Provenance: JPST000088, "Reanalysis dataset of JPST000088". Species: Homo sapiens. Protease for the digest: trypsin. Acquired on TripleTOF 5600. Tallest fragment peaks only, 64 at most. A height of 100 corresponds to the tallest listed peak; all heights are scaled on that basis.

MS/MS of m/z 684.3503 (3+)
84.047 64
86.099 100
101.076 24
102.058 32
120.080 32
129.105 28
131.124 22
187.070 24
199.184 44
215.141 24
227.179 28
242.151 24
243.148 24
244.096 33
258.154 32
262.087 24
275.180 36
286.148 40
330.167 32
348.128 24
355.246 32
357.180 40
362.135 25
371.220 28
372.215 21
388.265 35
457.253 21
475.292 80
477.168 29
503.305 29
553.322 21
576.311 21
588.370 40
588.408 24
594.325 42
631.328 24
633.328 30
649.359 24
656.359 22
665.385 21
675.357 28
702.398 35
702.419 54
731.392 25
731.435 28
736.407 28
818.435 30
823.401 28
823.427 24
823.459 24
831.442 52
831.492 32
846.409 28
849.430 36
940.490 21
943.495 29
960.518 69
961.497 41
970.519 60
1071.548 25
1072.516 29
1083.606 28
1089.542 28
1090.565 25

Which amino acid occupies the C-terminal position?
Lysine, i.e. K.

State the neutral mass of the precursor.
Neutral mass = 3 × (m/z − 1.00728) = 2050.029 Da.

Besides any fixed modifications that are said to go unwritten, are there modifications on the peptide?
No, none.

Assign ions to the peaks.
86.099 -> imm L/I, 129.105 -> y1-18, 199.184 -> a2, 227.179 -> b2, 330.167 -> SEL internal, 357.180 -> LQD internal, 388.265 -> y3, 475.292 -> y4, 588.370 -> y5, 633.328 -> b5, 702.419 -> y6, 831.442 -> y7, 943.495 -> y8-17, 960.518 -> y8, 1071.548 -> y9-18, 1072.516 -> y9-17, 1089.542 -> y9

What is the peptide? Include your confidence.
{"LLQDYSELEEENISLQK": "high"}